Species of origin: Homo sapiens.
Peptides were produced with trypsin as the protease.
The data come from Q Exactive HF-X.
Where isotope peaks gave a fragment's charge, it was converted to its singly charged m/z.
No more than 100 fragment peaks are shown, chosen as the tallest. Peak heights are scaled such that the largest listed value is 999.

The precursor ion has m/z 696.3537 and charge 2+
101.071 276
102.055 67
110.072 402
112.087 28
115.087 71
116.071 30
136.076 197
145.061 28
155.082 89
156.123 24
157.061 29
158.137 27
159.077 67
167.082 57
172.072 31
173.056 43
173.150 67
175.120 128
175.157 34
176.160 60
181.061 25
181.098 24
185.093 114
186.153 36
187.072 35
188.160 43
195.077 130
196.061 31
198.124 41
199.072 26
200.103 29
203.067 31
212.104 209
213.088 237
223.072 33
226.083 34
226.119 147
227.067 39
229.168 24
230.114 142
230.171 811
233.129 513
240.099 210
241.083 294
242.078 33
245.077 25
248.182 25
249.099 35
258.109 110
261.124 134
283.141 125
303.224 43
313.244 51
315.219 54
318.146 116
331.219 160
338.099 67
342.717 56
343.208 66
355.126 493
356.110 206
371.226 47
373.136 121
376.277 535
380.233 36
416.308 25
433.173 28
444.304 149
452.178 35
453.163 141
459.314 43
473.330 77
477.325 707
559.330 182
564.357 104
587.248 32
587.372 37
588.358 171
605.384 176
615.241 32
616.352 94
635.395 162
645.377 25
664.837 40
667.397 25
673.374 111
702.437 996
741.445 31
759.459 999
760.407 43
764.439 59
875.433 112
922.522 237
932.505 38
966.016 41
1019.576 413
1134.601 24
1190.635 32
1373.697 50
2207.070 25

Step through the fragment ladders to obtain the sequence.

The neutral mass of the precursor (m/z 696.3537, 2+) is 1390.693 Da.

y series, read from the C-terminus, starting from water plus a proton (19.018):
y1 376.277: +357.259 = K(+229.16)
y2 477.325: +101.048 = T
y3 605.384: +128.059 = Q
y4 702.437: +97.053 = P
y5 759.459: +57.022 = G
y6 922.522: +163.063 = Y
y7 1019.576: +97.054 = P
y8 1134.601: +115.025 = D
Intact peptide (MH+) less the final y ion: 257.10 = a gap that fits A + W, or C(+57.02) + P, or E + Q (order open)

From the N-terminus, the b series, with one proton (1.007) as its origin:
b2 258.109: +257.102 = a gap that fits A + W, or C(+57.02) + P, or E + Q (order open)
b3 373.136: +115.027 = D

Sequence with mass gaps: [257.102 Da]DPYGPQTK[+229.1629].

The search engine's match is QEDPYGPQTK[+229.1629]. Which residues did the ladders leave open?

257.102: QE, 257.101 by calculation
The peptide's calculated mass is 1390.693 Da.

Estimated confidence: secure
Peak labels:
m/z 759.46: y(5)
m/z 702.44: y(4)
m/z 230.17: tag ion
m/z 477.33: y(2)
m/z 376.28: y(1)
m/z 233.13: internal PY-CO
m/z 355.13: b(3)-H2O
m/z 1019.58: y(7)
m/z 241.08: b(2)-NH3
m/z 101.07: a(1)
m/z 922.52: y(6)
m/z 213.09: internal DP
m/z 240.10: b(2)-H2O
m/z 356.11: b(3)-NH3
m/z 136.08: imm. Y
m/z 605.38: y(3)
m/z 588.36: y(3)-NH3
m/z 226.12: internal PQ
m/z 230.11: a(2)
m/z 453.16: b(4)-NH3
m/z 261.12: internal PY
m/z 283.14: internal GPQ
m/z 373.14: b(3)
m/z 318.15: internal PYG
m/z 185.09: internal DP-CO
m/z 258.11: b(2)
m/z 155.08: internal GP
m/z 102.06: imm. E
m/z 371.23: y(5)-H2O(2+)
m/z 459.31: y(2)-H2O
m/z 198.12: internal PQ-CO
m/z 227.07: internal ED-H2O
m/z 587.37: y(3)-H2O
m/z 380.23: y(5)(2+)
m/z 452.18: b(4)-H2O
m/z 615.24: b(5)-H2O
m/z 741.45: y(5)-H2O
m/z 433.17: internal DPYG
m/z 245.08: internal ED
m/z 1134.60: y(8)